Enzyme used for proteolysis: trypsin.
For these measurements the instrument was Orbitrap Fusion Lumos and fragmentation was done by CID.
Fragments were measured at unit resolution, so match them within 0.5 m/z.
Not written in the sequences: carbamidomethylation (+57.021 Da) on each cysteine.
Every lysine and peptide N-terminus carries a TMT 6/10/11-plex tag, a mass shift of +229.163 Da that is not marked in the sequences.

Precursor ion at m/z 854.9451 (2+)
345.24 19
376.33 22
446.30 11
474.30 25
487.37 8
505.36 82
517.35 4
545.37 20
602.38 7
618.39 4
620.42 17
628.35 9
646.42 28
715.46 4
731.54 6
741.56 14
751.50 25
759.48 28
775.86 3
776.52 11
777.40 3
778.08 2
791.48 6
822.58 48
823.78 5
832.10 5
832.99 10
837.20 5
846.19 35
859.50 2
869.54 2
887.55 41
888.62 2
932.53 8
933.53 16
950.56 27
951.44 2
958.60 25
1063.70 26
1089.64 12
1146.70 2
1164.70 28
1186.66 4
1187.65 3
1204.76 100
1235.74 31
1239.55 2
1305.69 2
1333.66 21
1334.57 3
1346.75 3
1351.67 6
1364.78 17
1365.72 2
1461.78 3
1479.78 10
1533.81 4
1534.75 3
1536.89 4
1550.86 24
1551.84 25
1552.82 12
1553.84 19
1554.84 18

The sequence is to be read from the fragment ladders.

The precursor m/z of 854.9451 at charge 2+ translates to a neutral mass of 1707.876 Da.

Take water plus a proton (19.018) as the start and read the y series from the C-terminus:
y1 376.33: +357.31 = K(+229.16)
y2 505.36: +129.03 = E
y3 620.42: +115.06 = D
y4 751.50: +131.08 = M
y5 822.58: +71.08 = A
y6 950.56: +127.98 = Q
y7 1063.70: +113.14 = L/I
y8 1164.70: +101.00 = T
y9 1235.74: +71.04 = A
y10 1364.78: +129.04 = E
MH+ exceeds the last y ion by 344.10, corresponding to D with the terminal +229.16

b series read N-terminus first; origin at a proton (1.007):
b1 345.24: +344.23 = D with the terminal +229.16
b2 474.30: +129.06 = E
b3 545.37: +71.07 = A
b4 646.42: +101.05 = T
b5 759.48: +113.06 = L/I
b6 887.55: +128.07 = Q
b7 958.60: +71.05 = A
b8 1089.64: +131.04 = M
b9 1204.76: +115.12 = D
b10 1333.66: +128.90 = E
MH+ less water exceeds the last b ion by 357.21, corresponding to K(+229.16)

The match is DEATLQAMDEK (calculated mass 1707.875 Da). The masses do not tell L from I, so that choice is not read from the ladders.

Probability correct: 0.99
Fragment ions:
b1	345.24
y1	376.33
a2	446.30
b2	474.30
y2-H2O	487.37
y2	505.36
a3	517.35
b3	545.37
y3-H2O	602.38
y3	620.42
b4-H2O	628.35
b4	646.42
a5	731.54
b5-H2O	741.56
y4	751.50
b5	759.48
y5	822.58
y5 13C	823.78
precursor-H2O²⁺	846.19
a6	859.50
b6-H2O	869.54
b6	887.55
b6 13C	888.62
y6-H2O	932.53
y6-NH3	933.53
y6	950.56
y6 13C	951.44
b7	958.60
y7	1063.70
b8	1089.64
y8-H2O	1146.70
y8	1164.70
b9-H2O	1186.66
b9	1204.76
y9	1235.74
a10	1305.69
b10	1333.66
b10 13C	1334.57
y10-H2O	1346.75
y10	1364.78
y10 13C	1365.72